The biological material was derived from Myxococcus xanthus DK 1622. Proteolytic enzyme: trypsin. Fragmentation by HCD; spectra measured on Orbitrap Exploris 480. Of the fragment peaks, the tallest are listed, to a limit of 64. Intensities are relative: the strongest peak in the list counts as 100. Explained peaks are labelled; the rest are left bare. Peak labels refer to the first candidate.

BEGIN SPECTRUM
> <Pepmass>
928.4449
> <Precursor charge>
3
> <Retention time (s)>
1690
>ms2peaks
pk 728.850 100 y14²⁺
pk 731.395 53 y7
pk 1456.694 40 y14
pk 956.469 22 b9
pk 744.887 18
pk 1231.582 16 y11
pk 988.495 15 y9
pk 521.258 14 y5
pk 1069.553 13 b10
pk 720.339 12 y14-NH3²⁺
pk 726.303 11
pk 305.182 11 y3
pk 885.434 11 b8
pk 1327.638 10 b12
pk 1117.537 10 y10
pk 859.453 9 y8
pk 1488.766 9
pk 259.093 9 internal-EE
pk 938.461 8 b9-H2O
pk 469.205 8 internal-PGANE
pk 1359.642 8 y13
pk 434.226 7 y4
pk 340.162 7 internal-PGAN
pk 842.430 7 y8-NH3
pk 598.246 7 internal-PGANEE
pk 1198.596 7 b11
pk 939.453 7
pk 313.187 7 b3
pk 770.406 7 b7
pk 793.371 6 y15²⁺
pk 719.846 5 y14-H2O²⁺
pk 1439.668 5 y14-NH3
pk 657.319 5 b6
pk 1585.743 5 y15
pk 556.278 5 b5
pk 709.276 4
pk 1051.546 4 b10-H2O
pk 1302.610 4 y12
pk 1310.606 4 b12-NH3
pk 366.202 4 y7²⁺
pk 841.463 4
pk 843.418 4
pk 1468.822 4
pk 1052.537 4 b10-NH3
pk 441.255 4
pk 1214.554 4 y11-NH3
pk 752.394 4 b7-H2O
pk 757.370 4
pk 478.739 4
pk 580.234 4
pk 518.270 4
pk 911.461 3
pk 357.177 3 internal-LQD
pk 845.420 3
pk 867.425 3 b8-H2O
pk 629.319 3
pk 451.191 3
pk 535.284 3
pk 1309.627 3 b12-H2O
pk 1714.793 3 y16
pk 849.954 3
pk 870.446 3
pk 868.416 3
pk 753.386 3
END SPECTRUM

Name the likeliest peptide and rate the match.
* AQLQDTLDAIEEPGANEEQPLSEASK: 0.99

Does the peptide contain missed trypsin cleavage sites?
None present.

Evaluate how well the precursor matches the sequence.
Theoretical m/z = 928.4454, thus error = -0.6 ppm.